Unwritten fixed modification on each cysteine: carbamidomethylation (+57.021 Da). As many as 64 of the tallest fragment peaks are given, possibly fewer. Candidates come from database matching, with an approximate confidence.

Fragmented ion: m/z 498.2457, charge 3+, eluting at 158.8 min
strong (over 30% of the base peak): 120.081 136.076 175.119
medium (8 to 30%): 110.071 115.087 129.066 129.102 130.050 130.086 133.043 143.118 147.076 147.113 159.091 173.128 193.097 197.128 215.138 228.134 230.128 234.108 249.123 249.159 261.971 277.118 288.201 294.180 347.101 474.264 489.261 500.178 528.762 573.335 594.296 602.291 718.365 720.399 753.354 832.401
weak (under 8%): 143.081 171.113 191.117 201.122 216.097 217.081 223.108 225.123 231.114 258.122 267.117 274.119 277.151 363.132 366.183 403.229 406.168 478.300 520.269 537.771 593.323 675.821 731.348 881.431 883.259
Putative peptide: AAFEELTHNTFGR
Match confidence: 99%
Next best: n/a
Molecular formula: C66H97N19O21 | Calculated monoisotopic mass: 1491.7106 Da | Mass error: +3.1 ppm | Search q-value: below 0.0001 | From protein: RNA-binding protein 15B (TRIADDRAFT_56787, B3RWL0) | Protein positions: 388-400 | Precursor neutral mass: 1491.715 Da
Annotated peaks:
110.07,immonium H
115.09,a2
120.08,immonium F
143.08,b2
175.12,y1
366.18,y6^2
528.76,y9-H2O^2
537.77,y9^2
594.30,y5
602.29,y10^2
675.82,y11^2
731.35,y6
832.40,y7

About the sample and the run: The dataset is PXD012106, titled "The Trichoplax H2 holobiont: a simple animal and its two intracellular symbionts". Taxon: Trichoplax sp. H2. Experimental condition: material: whole animals. The enzyme used for digestion was trypsin. How were the spectra acquired? On Q Exactive, using HCD.